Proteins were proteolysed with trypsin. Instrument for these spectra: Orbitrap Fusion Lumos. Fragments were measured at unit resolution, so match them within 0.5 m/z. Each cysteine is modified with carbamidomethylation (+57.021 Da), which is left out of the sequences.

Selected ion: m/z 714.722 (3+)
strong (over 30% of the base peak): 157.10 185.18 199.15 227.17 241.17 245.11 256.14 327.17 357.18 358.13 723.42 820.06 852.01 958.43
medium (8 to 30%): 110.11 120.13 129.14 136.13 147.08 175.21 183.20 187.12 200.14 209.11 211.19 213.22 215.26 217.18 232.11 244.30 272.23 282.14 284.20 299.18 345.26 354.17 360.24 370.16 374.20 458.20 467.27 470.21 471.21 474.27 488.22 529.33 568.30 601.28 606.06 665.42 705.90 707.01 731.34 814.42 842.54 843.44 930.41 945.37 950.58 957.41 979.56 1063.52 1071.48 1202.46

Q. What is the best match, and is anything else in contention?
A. {"AIAALPEM[Oxidation]HELNIGHAIIGR": "99%"}

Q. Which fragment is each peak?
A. {"y1": 175.21, "y2": 232.11, "y3": 345.26, "y4": 458.20, "y5": 529.33, "y7": 723.42, "y9": 950.58, "y10": 1063.52, "y12(2+)": 665.42, "y15(2+)": 852.01, "y15(3+)": 568.30, "y18(2+)": 979.56, "b2": 185.18, "b3": 256.14, "b4": 327.17, "a4": 299.18, "a2 or y1-18": 157.10, "immonium H": 110.11}

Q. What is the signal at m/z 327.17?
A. The peak at m/z 327.17 is b4: the first 4 residues (AIAA), charge 1+.